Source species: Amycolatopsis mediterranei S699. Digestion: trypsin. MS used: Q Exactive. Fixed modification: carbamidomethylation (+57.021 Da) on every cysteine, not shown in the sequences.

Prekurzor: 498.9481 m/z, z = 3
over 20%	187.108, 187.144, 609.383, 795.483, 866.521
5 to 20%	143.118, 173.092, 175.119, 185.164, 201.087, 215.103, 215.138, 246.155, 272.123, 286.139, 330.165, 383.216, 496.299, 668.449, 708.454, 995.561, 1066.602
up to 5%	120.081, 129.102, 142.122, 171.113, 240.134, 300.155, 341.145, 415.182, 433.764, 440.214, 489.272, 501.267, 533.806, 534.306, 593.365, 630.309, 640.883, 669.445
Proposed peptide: TLDVAEASVLLHAR
Posterior probability: 99%
Formula: C65H111N19O21
Precursor mass error: +1.5 ppm
Protein: FO synthase (fbiC, A0A9R0P3F5)
Residues: 27-40
Species: Amycolatopsis mediterranei
What each peak is: [(187.14, "a2"), (187.11, "internal-SV"), (609.38, "y5"), (795.48, "y7"), (866.52, "y8"), (215.10, "internal-DV"), (496.30, "y4"), (215.14, "b2"), (330.17, "b3"), (1066.60, "y10"), (201.09, "internal-AE"), (383.22, "y3"), (995.56, "y9"), (708.45, "y6"), (286.14, "internal-DVA"), (143.12, "internal-VA-CO"), (173.09, "internal-AE-CO"), (175.12, "y1"), (246.16, "y2"), (272.12, "internal-AEA"), (171.11, "internal-VA"), (415.18, "internal-DVAE"), (534.31, "y10 2+ isotope"), (533.81, "y10 2+"), (433.76, "y8 2+"), (300.16, "internal-VAE")]